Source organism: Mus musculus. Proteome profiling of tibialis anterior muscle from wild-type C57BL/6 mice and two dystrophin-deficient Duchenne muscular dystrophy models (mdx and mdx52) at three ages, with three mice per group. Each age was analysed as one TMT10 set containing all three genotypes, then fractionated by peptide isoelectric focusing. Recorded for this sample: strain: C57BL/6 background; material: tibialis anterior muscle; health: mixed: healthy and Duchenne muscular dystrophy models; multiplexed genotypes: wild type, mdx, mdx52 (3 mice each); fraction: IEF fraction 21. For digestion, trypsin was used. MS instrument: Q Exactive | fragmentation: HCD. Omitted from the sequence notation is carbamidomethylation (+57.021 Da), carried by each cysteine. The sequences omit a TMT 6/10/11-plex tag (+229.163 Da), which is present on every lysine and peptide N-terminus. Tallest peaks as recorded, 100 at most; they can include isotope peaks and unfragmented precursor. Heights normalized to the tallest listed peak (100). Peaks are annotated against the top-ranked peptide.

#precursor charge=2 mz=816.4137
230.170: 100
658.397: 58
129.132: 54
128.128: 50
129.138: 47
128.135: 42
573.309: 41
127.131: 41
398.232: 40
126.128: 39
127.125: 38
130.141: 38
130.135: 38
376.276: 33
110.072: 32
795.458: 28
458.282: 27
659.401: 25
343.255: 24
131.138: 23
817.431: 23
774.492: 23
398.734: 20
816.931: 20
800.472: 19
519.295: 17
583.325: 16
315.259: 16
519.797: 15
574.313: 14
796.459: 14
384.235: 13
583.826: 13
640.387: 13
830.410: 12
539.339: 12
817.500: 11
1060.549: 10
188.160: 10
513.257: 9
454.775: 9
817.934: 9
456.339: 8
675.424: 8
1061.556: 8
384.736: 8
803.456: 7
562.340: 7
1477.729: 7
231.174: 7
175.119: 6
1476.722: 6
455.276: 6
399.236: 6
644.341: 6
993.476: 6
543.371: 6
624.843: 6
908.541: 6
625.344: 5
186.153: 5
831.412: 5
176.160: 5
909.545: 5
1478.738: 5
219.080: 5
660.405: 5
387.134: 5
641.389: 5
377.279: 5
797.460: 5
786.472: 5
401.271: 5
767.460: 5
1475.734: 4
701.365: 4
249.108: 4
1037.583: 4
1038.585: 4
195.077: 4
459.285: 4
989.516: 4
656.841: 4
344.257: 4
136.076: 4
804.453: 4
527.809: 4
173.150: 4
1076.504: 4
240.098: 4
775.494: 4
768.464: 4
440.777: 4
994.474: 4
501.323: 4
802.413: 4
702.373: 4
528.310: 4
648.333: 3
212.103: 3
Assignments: 110.07 -> imm. H, 126.13 -> reporter ion, 127.13 -> reporter ion, 127.13 -> reporter ion, 128.13 -> reporter ion, 128.14 -> reporter ion, 129.13 -> reporter ion, 129.14 -> reporter ion, 130.14 -> reporter ion, 130.14 -> reporter ion, 131.14 -> reporter ion, 230.17 -> cleaved tag, 231.17 -> cleaved tag isotope, 249.11 -> y2, 315.26 -> a1, 343.26 -> b1, 344.26 -> b1 isotope, 454.78 -> b6++, 455.28 -> b6++ isotope, 456.34 -> b2, 519.30 -> b7++, 519.80 -> b7++ isotope, 543.37 -> b3, 583.33 -> b8++, 583.83 -> b8++ isotope, 640.39 -> b4-H2O, 641.39 -> b4-H2O isotope, 648.33 -> b9-NH3++, 656.84 -> b9++, 658.40 -> b4, 659.40 -> b4 isotope, 660.41 -> b4 2nd isotope, 767.46 -> a5, 768.46 -> a5 isotope, 795.46 -> b5, 796.46 -> b5 isotope, 797.46 -> b5 2nd isotope, 908.54 -> b6, 909.55 -> b6 isotope, 1037.58 -> b7, 1038.59 -> b7 isotope
Peptide: LLSDHIEQM(+15.99)ATE
Chance of being right: 99%
Elemental formula: C66[13C]4H115N16[15N]O25S | Share of listed intensity explained: 61% | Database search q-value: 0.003
Likely also present: LDDAGEYTYK, charge 2, m/z 816.93; its peaks: 376.28 -> y1, 458.28 -> b2, 539.34 -> y2, 573.31 -> b3, 644.34 -> b4, 701.37 -> b5, 803.46 -> y4, 830.41 -> b6, 989.52 -> y6, 993.48 -> b7, 1060.55 -> y7